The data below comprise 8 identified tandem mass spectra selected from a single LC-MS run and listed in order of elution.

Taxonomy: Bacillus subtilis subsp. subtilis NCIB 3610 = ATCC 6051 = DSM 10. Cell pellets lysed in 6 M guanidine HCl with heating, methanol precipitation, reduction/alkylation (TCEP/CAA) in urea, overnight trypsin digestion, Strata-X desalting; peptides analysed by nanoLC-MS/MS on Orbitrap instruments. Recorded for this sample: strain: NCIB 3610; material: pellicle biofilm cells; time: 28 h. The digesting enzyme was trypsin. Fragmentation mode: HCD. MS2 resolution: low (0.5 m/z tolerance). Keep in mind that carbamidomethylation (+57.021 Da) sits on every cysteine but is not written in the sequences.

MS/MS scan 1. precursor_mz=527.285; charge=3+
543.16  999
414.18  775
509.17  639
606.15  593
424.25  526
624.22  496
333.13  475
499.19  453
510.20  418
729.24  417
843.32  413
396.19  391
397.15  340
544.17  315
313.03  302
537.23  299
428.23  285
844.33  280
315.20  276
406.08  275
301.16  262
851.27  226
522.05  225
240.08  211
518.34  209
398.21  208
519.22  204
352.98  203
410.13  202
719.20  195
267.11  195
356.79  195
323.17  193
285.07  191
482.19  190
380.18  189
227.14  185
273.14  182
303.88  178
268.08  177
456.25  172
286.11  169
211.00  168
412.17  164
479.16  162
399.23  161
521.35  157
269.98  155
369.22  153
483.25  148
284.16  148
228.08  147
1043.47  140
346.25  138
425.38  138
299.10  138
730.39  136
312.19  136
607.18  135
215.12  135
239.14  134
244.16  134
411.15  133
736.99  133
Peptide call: HGQTLSINWPLWK (high, 99%)
Mods: none
Matched intensity: 40%
Taxon: Bacillus subtilis
Precursor neutral mass: 1578.833 Da
Residues whose order the peaks leave open: H1-Q3, P10-L11, W12-K13
Assignments:
543.16  999 y4
414.18  775 n/a
509.17  639 n/a
606.15  593 n/a
424.25  526 b4
624.22  496 b6 or b11 2+
333.13  475 y2
499.19  453 n/a
510.20  418 n/a
729.24  417 y5
843.32  413 y6
396.19  391 n/a
397.15  340 n/a
544.17  315 y4 M+1
313.03  302 b6 2+
537.23  299 b5
428.23  285 y3-H2O
844.33  280 y6 M+1
315.20  276 n/a
406.08  275 b4-H2O
301.16  262 n/a
851.27  226 b8
522.05  225 y8 2+
240.08  211 n/a
518.34  209 n/a
398.21  208 n/a
519.22  204 n/a
352.98  203 n/a
410.13  202 n/a
719.20  195 n/a
267.11  195 n/a
356.79  195 n/a
323.17  193 b3
285.07  191 n/a
482.19  190 n/a
380.18  189 n/a
227.14  185 n/a
273.14  182 n/a
303.88  178 n/a
268.08  177 n/a
456.25  172 n/a
286.11  169 n/a
211.00  168 n/a
412.17  164 n/a
479.16  162 y7 2+
399.23  161 n/a
521.35  157 prec-H2O 3+
269.98  155 n/a
369.22  153 b7 2+
483.25  148 n/a
284.16  148 n/a
228.08  147 n/a
1043.47  140 y8
346.25  138 n/a
425.38  138 b4 M+1
299.10  138 n/a
730.39  136 y5 M+1
312.19  136 n/a
607.18  135 n/a
215.12  135 n/a
239.14  134 n/a
244.16  134 n/a
411.15  133 n/a
736.99  133 n/a

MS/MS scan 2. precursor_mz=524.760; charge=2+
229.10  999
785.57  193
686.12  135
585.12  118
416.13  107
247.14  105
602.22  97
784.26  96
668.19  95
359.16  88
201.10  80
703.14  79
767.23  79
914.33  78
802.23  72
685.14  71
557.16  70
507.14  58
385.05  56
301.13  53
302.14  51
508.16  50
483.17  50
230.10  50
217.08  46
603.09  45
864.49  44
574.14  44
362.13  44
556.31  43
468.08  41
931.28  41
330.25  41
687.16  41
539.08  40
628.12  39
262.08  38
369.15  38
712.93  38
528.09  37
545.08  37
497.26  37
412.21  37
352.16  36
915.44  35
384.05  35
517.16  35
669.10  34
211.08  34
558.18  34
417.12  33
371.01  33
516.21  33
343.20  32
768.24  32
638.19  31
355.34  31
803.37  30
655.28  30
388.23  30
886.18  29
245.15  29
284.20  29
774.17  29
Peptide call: GPFNWTVEV (high, 99%)
Mods: none
Matched intensity: 49%
Taxon: Bacillus subtilis
Precursor neutral mass: 1047.505 Da
Residues whose order the peaks leave open: G1-N4
Assignments:
229.10  999 y2-H2O
785.57  193 n/a
686.12  135 b6-NH3
585.12  118 b5-NH3
416.13  107 b4
247.14  105 y2
602.22  97 b5
784.26  96 b7-H2O
668.19  95 n/a
359.16  88 n/a
201.10  80 n/a
703.14  79 b6
767.23  79 n/a
914.33  78 b8-NH3
802.23  72 b7
685.14  71 n/a
557.16  70 n/a
507.14  58 n/a
385.05  56 n/a
301.13  53 n/a
302.14  51 n/a
508.16  50 n/a
483.17  50 n/a
230.10  50 n/a
217.08  46 n/a
603.09  45 b5 M+1
864.49  44 n/a
574.14  44 n/a
362.13  44 n/a
556.31  43 n/a
468.08  41 n/a
931.28  41 b8
330.25  41 n/a
687.16  41 b6-NH3 M+1
539.08  40 n/a
628.12  39 n/a
262.08  38 n/a
369.15  38 n/a
712.93  38 n/a
528.09  37 n/a
545.08  37 n/a
497.26  37 n/a
412.21  37 n/a
352.16  36 n/a
915.44  35 b8-NH3 M+1
384.05  35 n/a
517.16  35 n/a
669.10  34 n/a
211.08  34 n/a
558.18  34 n/a
417.12  33 b4 M+1
371.01  33 n/a
516.21  33 n/a
343.20  32 n/a
768.24  32 n/a
638.19  31 n/a
355.34  31 n/a
803.37  30 b7 M+1
655.28  30 n/a
388.23  30 n/a
886.18  29 n/a
245.15  29 n/a
284.20  29 b3-H2O
774.17  29 n/a

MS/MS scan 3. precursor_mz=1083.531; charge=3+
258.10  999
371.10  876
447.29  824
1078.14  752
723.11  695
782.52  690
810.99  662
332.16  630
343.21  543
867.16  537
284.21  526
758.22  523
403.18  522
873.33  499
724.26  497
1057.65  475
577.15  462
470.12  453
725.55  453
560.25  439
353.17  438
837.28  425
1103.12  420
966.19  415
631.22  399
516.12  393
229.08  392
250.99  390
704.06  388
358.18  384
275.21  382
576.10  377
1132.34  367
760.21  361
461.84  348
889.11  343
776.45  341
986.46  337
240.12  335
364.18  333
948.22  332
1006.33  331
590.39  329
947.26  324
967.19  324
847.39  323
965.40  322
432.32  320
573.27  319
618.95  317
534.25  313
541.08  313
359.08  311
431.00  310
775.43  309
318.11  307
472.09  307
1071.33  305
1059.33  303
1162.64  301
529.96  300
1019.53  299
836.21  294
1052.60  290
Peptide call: GDVDIDDHHTTEDIGICLGQALLEALGDKK (fairly high, 90%)
Mods: only the fixed ones
Matched intensity: 19%
Taxon: Bacillus subtilis
Precursor neutral mass: 3247.571 Da
Residues whose order the peaks leave open: G1-G15, I16-C17, L18-Q20, G27-D28
Assignments:
258.10  999 n/a
371.10  876 n/a
447.29  824 y4
1078.14  752 n/a
723.11  695 n/a
782.52  690 n/a
810.99  662 b15 2+
332.16  630 n/a
343.21  543 n/a
867.16  537 b8 or b16 2+
284.21  526 n/a
758.22  523 n/a
403.18  522 n/a
873.33  499 y8
724.26  497 n/a
1057.65  475 y10
577.15  462 n/a
470.12  453 n/a
725.55  453 n/a
560.25  439 y5
353.17  438 n/a
837.28  425 n/a
1103.12  420 n/a
966.19  415 n/a
631.22  399 y6
516.12  393 n/a
229.08  392 n/a
250.99  390 n/a
704.06  388 n/a
358.18  384 n/a
275.21  382 y2
576.10  377 n/a
1132.34  367 n/a
760.21  361 y7
461.84  348 n/a
889.11  343 n/a
776.45  341 n/a
986.46  337 y9
240.12  335 n/a
364.18  333 n/a
948.22  332 n/a
1006.33  331 n/a
590.39  329 n/a
947.26  324 b17 2+
967.19  324 n/a
847.39  323 n/a
965.40  322 n/a
432.32  320 n/a
573.27  319 n/a
618.95  317 n/a
534.25  313 n/a
541.08  313 n/a
359.08  311 n/a
431.00  310 n/a
775.43  309 n/a
318.11  307 n/a
472.09  307 n/a
1071.33  305 n/a
1059.33  303 n/a
1162.64  301 n/a
529.96  300 n/a
1019.53  299 n/a
836.21  294 n/a
1052.60  290 n/a

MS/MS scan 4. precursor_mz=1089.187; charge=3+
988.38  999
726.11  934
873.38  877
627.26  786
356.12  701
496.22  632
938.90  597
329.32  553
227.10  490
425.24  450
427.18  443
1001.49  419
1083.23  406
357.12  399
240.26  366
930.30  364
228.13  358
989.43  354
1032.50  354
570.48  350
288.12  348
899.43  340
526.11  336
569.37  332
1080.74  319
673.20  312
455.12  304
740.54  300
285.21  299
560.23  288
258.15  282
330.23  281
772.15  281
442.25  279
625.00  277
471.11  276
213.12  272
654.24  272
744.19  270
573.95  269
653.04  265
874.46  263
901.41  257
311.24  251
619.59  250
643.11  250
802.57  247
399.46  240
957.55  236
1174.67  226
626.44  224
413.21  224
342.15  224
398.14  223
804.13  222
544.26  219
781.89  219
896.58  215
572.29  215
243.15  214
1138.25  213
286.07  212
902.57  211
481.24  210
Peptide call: EKAPDIEFAATTDPEEAFTDVDFVMAHIR (high, 99%)
Mods: none
Matched intensity: 38%
Taxon: Bacillus subtilis
Precursor neutral mass: 3264.539 Da
Residues whose order the peaks leave open: E1-K2, A3-I6, E7-F8, A10-D13, E15-T19, F23-V24, I28-R29
Assignments:
988.38  999 y8
726.11  934 n/a
873.38  877 y7
627.26  786 y5
356.12  701 n/a
496.22  632 y4
938.90  597 y16 2+
329.32  553 n/a
227.10  490 n/a
425.24  450 y3
427.18  443 n/a
1001.49  419 b9
1083.23  406 prec-H2O 3+
357.12  399 n/a
240.26  366 n/a
930.30  364 b8
228.13  358 n/a
989.43  354 y8 M+1
1032.50  354 b19 2+
570.48  350 n/a
288.12  348 y2
899.43  340 n/a
526.11  336 n/a
569.37  332 n/a
1080.74  319 n/a
673.20  312 n/a
455.12  304 n/a
740.54  300 n/a
285.21  299 n/a
560.23  288 n/a
258.15  282 b2
330.23  281 n/a
772.15  281 n/a
442.25  279 n/a
625.00  277 n/a
471.11  276 n/a
213.12  272 y3 2+
654.24  272 b6
744.19  270 b14 2+
573.95  269 n/a
653.04  265 n/a
874.46  263 y7 M+1
901.41  257 n/a
311.24  251 n/a
619.59  250 n/a
643.11  250 n/a
802.57  247 n/a
399.46  240 n/a
957.55  236 n/a
1174.67  226 n/a
626.44  224 n/a
413.21  224 n/a
342.15  224 n/a
398.14  223 a4
804.13  222 n/a
544.26  219 y9 2+
781.89  219 n/a
896.58  215 n/a
572.29  215 n/a
243.15  214 n/a
1138.25  213 n/a
286.07  212 n/a
902.57  211 n/a
481.24  210 n/a

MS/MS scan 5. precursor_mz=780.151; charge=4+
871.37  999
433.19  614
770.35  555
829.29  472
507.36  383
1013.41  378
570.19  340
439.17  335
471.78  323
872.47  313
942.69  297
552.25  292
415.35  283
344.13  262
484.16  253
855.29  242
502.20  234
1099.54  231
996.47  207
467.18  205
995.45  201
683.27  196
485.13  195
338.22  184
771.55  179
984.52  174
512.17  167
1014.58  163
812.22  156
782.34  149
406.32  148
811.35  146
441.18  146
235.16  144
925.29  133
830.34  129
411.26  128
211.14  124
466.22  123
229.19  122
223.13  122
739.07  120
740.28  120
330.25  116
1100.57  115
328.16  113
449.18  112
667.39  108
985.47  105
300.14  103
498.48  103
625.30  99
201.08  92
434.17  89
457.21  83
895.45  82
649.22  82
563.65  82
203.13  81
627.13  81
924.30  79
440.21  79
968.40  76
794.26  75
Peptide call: SPSDPM[+15.9949]TPALLAFYRIVNSTQNHTANKK (fairly high, 90%)
Mods: oxidation on M6
Matched intensity: 21%
Taxon: Bacillus subtilis
Precursor neutral mass: 3116.575 Da
Residues whose order the peaks leave open: S1-P5, M6-P8, A9-L10, A12-Q21, N22-K28
Assignments:
871.37  999 n/a
433.19  614 n/a
770.35  555 n/a
829.29  472 b8
507.36  383 b10 2+
1013.41  378 b10
570.19  340 n/a
439.17  335 n/a
471.78  323 n/a
872.47  313 n/a
942.69  297 n/a
552.25  292 n/a
415.35  283 n/a
344.13  262 n/a
484.16  253 b5
855.29  242 n/a
502.20  234 n/a
1099.54  231 n/a
996.47  207 y17 2+
467.18  205 n/a
995.45  201 b18 2+ or b10-H2O
683.27  196 n/a
485.13  195 n/a
338.22  184 n/a
771.55  179 n/a
984.52  174 n/a
512.17  167 n/a
1014.58  163 b10 M+1
812.22  156 y7
782.34  149 n/a
406.32  148 n/a
811.35  146 b8-H2O
441.18  146 n/a
235.16  144 n/a
925.29  133 n/a
830.34  129 b8 M+1
411.26  128 n/a
211.14  124 n/a
466.22  123 b5-H2O
229.19  122 n/a
223.13  122 n/a
739.07  120 n/a
740.28  120 n/a
330.25  116 n/a
1100.57  115 n/a
328.16  113 n/a
449.18  112 n/a
667.39  108 n/a
985.47  105 n/a
300.14  103 n/a
498.48  103 n/a
625.30  99 n/a
201.08  92 n/a
434.17  89 n/a
457.21  83 n/a
895.45  82 n/a
649.22  82 n/a
563.65  82 n/a
203.13  81 n/a
627.13  81 n/a
924.30  79 n/a
440.21  79 n/a
968.40  76 n/a
794.26  75 y7-H2O

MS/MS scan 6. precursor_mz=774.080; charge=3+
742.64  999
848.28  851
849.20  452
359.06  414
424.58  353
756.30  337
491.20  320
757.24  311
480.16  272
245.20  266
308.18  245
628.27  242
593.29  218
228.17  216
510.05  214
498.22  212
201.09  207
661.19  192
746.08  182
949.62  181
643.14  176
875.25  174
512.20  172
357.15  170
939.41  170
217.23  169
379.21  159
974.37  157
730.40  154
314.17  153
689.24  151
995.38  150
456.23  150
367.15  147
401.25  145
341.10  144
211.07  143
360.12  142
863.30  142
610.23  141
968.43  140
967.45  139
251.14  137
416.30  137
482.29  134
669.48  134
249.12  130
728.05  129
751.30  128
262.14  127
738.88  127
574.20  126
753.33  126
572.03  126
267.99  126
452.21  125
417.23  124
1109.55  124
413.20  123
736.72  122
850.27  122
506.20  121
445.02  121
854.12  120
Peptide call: LPLGVISSISPFNFPMNLSMR (fairly high, 90%)
Mods: none
Matched intensity: 26%
Taxon: Bacillus subtilis
Precursor neutral mass: 2319.218 Da
Residues whose order the peaks leave open: L1-P2, L3-V5, S7-S10, P11-F12, M16-N17, L18-R21
Assignments:
742.64  999 n/a
848.28  851 y7
849.20  452 y7 M+1
359.06  414 n/a
424.58  353 y7 2+
756.30  337 n/a
491.20  320 n/a
757.24  311 n/a
480.16  272 b5
245.20  266 n/a
308.18  245 n/a
628.27  242 n/a
593.29  218 b6
228.17  216 n/a
510.05  214 n/a
498.22  212 y8 2+
201.09  207 n/a
661.19  192 n/a
746.08  182 n/a
949.62  181 n/a
643.14  176 n/a
875.25  174 n/a
512.20  172 n/a
357.15  170 n/a
939.41  170 n/a
217.23  169 n/a
379.21  159 n/a
974.37  157 n/a
730.40  154 n/a
314.17  153 n/a
689.24  151 n/a
995.38  150 y8
456.23  150 n/a
367.15  147 n/a
401.25  145 n/a
341.10  144 n/a
211.07  143 b2
360.12  142 n/a
863.30  142 n/a
610.23  141 n/a
968.43  140 n/a
967.45  139 b10
251.14  137 n/a
416.30  137 n/a
482.29  134 n/a
669.48  134 n/a
249.12  130 n/a
728.05  129 n/a
751.30  128 y6
262.14  127 n/a
738.88  127 n/a
574.20  126 n/a
753.33  126 n/a
572.03  126 n/a
267.99  126 n/a
452.21  125 n/a
417.23  124 n/a
1109.55  124 y9
413.20  123 n/a
736.72  122 b14 2+
850.27  122 n/a
506.20  121 y4
445.02  121 n/a
854.12  120 n/a

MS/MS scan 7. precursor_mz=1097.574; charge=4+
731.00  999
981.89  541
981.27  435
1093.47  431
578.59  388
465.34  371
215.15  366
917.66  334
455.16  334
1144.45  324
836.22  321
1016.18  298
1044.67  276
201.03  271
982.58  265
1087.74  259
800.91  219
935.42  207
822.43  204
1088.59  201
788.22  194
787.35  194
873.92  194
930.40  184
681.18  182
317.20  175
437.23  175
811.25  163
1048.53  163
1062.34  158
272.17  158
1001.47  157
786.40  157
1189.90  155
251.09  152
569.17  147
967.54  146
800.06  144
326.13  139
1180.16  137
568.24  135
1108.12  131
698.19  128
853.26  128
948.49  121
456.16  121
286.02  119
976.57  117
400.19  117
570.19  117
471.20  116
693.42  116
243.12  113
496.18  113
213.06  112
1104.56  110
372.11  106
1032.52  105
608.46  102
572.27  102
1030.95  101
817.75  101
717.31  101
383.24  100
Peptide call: TIIHLDEIIADIDHAYQPDLELIGDIPSTINHIEHDAVK (high, 99%)
Mods: none
Matched intensity: 45%
Taxon: Bacillus subtilis
Precursor neutral mass: 4386.267 Da
Residues whose order the peaks leave open: T1-I2, I3-H4, A10-A15, P18-D19, E21-I26, P27-I30, H35-D36, A37-K39
Assignments:
731.00  999 y13 2+
981.89  541 b17 2+
981.27  435 n/a
1093.47  431 prec-H2O 4+
578.59  388 b5
465.34  371 b4
215.15  366 b2
917.66  334 b16 2+
455.16  334 n/a
1144.45  324 b20 2+
836.22  321 b15 2+
1016.18  298 n/a
1044.67  276 n/a
201.03  271 n/a
982.58  265 n/a
1087.74  259 b19 2+
800.91  219 n/a
935.42  207 b8
822.43  204 b7
1088.59  201 n/a
788.22  194 n/a
787.35  194 n/a
873.92  194 n/a
930.40  184 n/a
681.18  182 n/a
317.20  175 y3
437.23  175 n/a
811.25  163 y7
1048.53  163 b9
1062.34  158 y9
272.17  158 n/a
1001.47  157 n/a
786.40  157 n/a
1189.90  155 n/a
251.09  152 n/a
569.17  147 y5
967.54  146 n/a
800.06  144 n/a
326.13  139 n/a
1180.16  137 n/a
568.24  135 n/a
1108.12  131 n/a
698.19  128 y6
853.26  128 n/a
948.49  121 y8
456.16  121 n/a
286.02  119 n/a
976.57  117 n/a
400.19  117 n/a
570.19  117 n/a
471.20  116 n/a
693.42  116 b6
243.12  113 n/a
496.18  113 n/a
213.06  112 n/a
1104.56  110 n/a
372.11  106 n/a
1032.52  105 n/a
608.46  102 n/a
572.27  102 n/a
1030.95  101 n/a
817.75  101 n/a
717.31  101 n/a
383.24  100 n/a

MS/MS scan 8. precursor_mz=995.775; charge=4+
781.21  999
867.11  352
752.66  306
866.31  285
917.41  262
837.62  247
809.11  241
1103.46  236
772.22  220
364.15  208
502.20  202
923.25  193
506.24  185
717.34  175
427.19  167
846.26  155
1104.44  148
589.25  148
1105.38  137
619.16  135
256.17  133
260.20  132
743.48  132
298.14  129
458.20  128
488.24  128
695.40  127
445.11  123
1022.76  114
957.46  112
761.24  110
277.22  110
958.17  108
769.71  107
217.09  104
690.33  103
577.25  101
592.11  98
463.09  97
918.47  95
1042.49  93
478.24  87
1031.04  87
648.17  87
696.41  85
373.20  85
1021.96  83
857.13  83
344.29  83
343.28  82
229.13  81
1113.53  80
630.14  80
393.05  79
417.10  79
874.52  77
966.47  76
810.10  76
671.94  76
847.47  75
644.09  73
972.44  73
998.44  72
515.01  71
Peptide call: IAASYIAALYHTDLIDLSEFVLPVFNGEAEQSELLK (high, 99%)
Mods: none
Matched intensity: 54%
Taxon: Bacillus subtilis
Precursor neutral mass: 3979.071 Da
Residues whose order the peaks leave open: I1-A3, Y10-L14, F20-V21, P23-N26, G27-E28, L35-K36
Assignments:
781.21  999 y14 2+
867.11  352 n/a
752.66  306 b14 2+
866.31  285 b16 2+
917.41  262 y8
837.62  247 y15 2+
809.11  241 b15 2+
1103.46  236 y10
772.22  220 n/a
364.15  208 n/a
502.20  202 y4
923.25  193 b17 2+
506.24  185 b5
717.34  175 y6
427.19  167 n/a
846.26  155 y7
1104.44  148 n/a
589.25  148 y5
1105.38  137 n/a
619.16  135 b6
256.17  133 b3
260.20  132 y2
743.48  132 n/a
298.14  129 n/a
458.20  128 n/a
488.24  128 b5-H2O
695.40  127 n/a
445.11  123 n/a
1022.76  114 n/a
957.46  112 b18-H2O 2+
761.24  110 b8
277.22  110 n/a
958.17  108 n/a
769.71  107 n/a
217.09  104 n/a
690.33  103 b7
577.25  101 n/a
592.11  98 n/a
463.09  97 n/a
918.47  95 y8 M+1
1042.49  93 n/a
478.24  87 n/a
1031.04  87 b19 2+
648.17  87 n/a
696.41  85 n/a
373.20  85 y3
1021.96  83 n/a
857.13  83 n/a
344.29  83 n/a
343.28  82 b4
229.13  81 n/a
1113.53  80 n/a
630.14  80 n/a
393.05  79 n/a
417.10  79 n/a
874.52  77 b9
966.47  76 b18 2+
810.10  76 n/a
671.94  76 n/a
847.47  75 n/a
644.09  73 n/a
972.44  73 n/a
998.44  72 n/a
515.01  71 n/a